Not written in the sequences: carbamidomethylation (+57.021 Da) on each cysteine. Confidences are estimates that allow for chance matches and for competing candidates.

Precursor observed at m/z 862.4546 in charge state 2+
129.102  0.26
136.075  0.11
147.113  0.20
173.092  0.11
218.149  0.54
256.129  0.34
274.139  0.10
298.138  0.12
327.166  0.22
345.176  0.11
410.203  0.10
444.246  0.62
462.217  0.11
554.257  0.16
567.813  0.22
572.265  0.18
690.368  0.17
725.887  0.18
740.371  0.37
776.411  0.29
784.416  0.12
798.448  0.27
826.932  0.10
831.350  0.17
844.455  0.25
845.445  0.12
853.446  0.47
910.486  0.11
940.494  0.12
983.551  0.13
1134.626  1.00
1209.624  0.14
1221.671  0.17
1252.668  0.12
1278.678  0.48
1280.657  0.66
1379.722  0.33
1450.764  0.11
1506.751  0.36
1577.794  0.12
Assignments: y11 (1134.626); b14 (1280.657); y4 (444.246); y2 (218.149); y13 (1278.678); prec-H2O^2 (853.446); b16 (1506.751); b3-H2O (256.129); y14 (1379.722); y16^2 (776.411); y1-H2O (129.102); y11^2 (567.813); b4-H2O (327.166); y1 (147.113); y15^2 (725.887); b7-H2O (572.265); y14^2 (690.368); y12 (1221.671); b13 (1209.624); a14 (1252.668); internal APE (298.138); b17 (1577.794); b10 (940.494); y8 (784.416); b2 (173.092); y15 (1450.764); b4 (345.176); b3 (274.139); y17^2 (826.932)
Leading candidate: ATTATGSPPRPATAPEAK
Probability: 0.99
Precursor error: +2.7 ppm
Explained intensity: 81%
Observed mass: 1722.895 Da

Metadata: Material from Nasonia vitripennis was analysed. The sample was digested using trypsin. Spectra from Q Exactive HF.